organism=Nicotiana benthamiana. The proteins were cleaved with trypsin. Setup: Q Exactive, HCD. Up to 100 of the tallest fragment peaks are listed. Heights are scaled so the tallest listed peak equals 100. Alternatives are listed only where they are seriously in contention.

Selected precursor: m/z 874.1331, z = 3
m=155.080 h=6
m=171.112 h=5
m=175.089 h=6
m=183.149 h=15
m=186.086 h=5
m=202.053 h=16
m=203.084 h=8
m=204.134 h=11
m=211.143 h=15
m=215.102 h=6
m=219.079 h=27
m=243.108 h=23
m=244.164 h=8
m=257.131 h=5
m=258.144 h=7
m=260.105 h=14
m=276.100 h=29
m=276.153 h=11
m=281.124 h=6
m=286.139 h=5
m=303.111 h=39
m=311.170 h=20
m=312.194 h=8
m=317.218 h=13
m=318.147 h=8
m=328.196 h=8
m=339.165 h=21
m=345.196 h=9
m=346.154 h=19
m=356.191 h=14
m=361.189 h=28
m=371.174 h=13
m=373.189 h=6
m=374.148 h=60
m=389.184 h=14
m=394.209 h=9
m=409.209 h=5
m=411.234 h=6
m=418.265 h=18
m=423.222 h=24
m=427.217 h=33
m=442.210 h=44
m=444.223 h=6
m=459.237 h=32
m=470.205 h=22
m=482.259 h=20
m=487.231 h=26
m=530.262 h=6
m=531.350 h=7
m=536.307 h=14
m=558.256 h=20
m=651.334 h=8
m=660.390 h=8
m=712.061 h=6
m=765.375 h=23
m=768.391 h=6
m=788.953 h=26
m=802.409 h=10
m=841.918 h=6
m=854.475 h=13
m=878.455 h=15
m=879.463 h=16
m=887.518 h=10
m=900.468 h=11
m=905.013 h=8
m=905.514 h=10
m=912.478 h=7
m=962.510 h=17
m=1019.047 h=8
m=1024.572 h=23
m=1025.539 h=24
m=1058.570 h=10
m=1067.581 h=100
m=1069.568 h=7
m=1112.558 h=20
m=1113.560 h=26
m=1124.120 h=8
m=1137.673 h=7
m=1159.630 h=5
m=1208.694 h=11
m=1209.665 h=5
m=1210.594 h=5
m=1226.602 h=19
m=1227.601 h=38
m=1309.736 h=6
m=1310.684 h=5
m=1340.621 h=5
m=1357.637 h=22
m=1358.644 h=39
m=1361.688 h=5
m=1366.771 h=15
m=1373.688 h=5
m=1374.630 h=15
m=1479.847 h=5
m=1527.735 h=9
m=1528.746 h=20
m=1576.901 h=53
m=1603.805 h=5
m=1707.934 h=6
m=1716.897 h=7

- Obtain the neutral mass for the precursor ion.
  2619.377 Da, from (m/z − 1.00728) × 3.

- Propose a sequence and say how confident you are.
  {"MGNALPLTDMPLGTAIHNIEITLGK": 0.99}

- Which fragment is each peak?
  204.134 is y2, 243.108 is internal GNA, 303.111 is b3, 317.218 is y3, 346.154 is a4, 356.191 is internal GNAL, 374.148 is b4, 418.265 is y4, 427.217 is internal PLTD, 459.237 is a5, 470.205 is b5-NH3, 487.231 is b5, 531.350 is y5, 558.256 is internal PLTDM, 660.390 is y6, 788.953 is y15²⁺, 854.475 is y16²⁺, 887.518 is y8, 962.510 is y18²⁺, 1019.047 is y19²⁺, 1024.572 is y9, 1058.570 is y20-H2O²⁺, 1067.581 is y20²⁺, 1124.120 is y21²⁺, 1159.630 is y22²⁺, 1208.694 is y11, 1309.736 is y12, 1310.684 is precursor²⁺, 1366.771 is y13, 1479.847 is y14, 1576.901 is y15, 1707.934 is y16

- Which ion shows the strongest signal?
  mz=1067.581; ion=y20²⁺; description=the last 20 residues (PLTDMPLGTAIHNIEITLGK), charge 2+

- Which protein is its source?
  Large ribosomal subunit protein uL2cz/uL2cy (rpl2-A, Q3C1N6, Nicotiana sylvestris), residues 124 to 148.

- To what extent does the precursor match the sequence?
  theoretical_mz=874.1328; error=+0.4 ppm.